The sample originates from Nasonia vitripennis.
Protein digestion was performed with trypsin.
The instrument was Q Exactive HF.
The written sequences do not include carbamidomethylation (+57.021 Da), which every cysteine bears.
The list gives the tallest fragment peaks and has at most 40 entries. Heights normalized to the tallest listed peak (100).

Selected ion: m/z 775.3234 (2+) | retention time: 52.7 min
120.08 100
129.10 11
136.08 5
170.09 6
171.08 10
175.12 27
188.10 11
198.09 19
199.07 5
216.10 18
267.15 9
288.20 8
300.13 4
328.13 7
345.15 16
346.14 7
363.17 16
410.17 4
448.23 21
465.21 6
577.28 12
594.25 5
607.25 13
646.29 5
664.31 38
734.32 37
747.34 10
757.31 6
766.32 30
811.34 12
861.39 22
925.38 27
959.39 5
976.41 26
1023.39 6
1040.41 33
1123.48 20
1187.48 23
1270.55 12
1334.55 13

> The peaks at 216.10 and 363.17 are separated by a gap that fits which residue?
Between the peaks lies a gap of 147.07, matching phenylalanine (F), for which the residue mass is 147.07.

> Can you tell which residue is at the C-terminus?
R, that is, arginine.

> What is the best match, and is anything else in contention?
QSFFDNM(ox)SECIR, 0.99

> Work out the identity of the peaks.
175.12 [y(1)] | 288.20 [y(2)] | 448.23 [y(3)] | 577.28 [y(4)] | 664.31 [y(5)] | 811.34 [y(6)] | 925.38 [y(7)] | 1040.41 [y(8)] | 1187.48 [y(9)] | 594.25 [y(9)++] | 1334.55 [y(10)] | 216.10 [b(2)] | 363.17 [b(3)] | 646.29 [y(5)-H2O] | 747.34 [y(6)-CH4SO] | 861.39 [y(7)-CH4SO] | 976.41 [y(8)-CH4SO] | 1023.39 [y(8)-NH3] | 1123.48 [y(9)-CH4SO] | 1270.55 [y(10)-CH4SO] | 198.09 [b(2)-H2O] | 199.07 [b(2)-NH3] | 345.15 [b(3)-H2O] | 346.14 [b(3)-NH3] | 607.25 [b(5)-H2O] | 188.10 [a(2)] | 766.32 [precursor-H2O++] | 410.17 [internal FFD] | 120.08 [immonium F]

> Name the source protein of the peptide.
Uncharacterized protein (A0A7M7Q3P4), residues 416 to 427.